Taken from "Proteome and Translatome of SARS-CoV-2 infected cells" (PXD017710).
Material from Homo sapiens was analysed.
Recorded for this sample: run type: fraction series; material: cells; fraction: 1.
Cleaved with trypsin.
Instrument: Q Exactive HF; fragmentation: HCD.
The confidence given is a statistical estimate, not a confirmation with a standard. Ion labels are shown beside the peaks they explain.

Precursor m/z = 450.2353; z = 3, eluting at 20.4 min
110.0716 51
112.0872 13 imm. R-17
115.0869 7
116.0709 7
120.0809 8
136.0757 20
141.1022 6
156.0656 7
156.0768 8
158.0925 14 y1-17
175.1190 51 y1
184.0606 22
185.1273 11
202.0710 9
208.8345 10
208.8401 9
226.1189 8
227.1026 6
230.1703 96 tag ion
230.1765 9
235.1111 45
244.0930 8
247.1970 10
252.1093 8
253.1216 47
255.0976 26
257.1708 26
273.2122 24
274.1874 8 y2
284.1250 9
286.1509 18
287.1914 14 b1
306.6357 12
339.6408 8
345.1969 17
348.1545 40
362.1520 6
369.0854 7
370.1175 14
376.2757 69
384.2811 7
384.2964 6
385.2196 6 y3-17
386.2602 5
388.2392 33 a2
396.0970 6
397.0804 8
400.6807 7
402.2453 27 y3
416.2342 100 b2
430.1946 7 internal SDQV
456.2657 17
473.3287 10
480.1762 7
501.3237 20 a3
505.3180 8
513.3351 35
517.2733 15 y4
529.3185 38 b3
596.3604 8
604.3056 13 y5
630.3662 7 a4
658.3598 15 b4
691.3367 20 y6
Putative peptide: [TMT6plex]-GELESSDQVR (99%)
Modifications: a TMT 6/10/11-plex tag on the N-terminus
Elemental formula: C52[13C]4H94N15[15N]O22
Error: +0.6 ppm
Explained intensity: 41%
Bonds covered: 9 of 9
Protein: Ribosome-binding protein 1 (RRBP1, Q9P2E9)
Organism: Homo sapiens
Observed mass: 1347.684 Da